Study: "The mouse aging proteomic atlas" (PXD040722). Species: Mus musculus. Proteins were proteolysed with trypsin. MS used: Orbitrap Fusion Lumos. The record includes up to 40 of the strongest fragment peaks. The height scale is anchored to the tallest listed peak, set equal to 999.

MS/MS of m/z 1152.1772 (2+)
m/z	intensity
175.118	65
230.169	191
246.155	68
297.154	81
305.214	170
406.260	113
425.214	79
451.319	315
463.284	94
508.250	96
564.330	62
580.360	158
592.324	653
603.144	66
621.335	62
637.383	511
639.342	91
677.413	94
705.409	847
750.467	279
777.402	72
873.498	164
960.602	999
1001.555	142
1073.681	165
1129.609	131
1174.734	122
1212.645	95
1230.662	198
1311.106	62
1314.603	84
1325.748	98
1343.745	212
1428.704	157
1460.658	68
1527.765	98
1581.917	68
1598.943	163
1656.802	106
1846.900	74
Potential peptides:
1) [+304.2071]-TGELPAQQTLPILGEK[+304.2071]: secure
Backbone bonds with an ion: 13 of 15 | Protein: Acetyl-CoA carboxylase 2 (Acacb, E9Q4Z2) | Protein positions: 966-981 | Neutral mass: 2302.340 Da | Termini: one end was not made by the enzyme
Peak annotations:
ion	m/z
internal PAQ	297.154
intact tag	305.214
b_1	406.260
internal PAQQ	425.214
y_1	451.319
b_2	463.284
a_3	564.330
y_2	580.360
b_3	592.324
y_3	637.383
internal PAQQTL	639.342
a_4	677.413
b_4	705.409
y_4	750.467
b_6	873.498
y_6	960.602
b_7	1001.555
y_7	1073.681
b_8	1129.609
y_8	1174.734
b_9-H2O	1212.645
b_9	1230.662
b_10	1343.745
y_12-NH3	1581.917
y_12	1598.943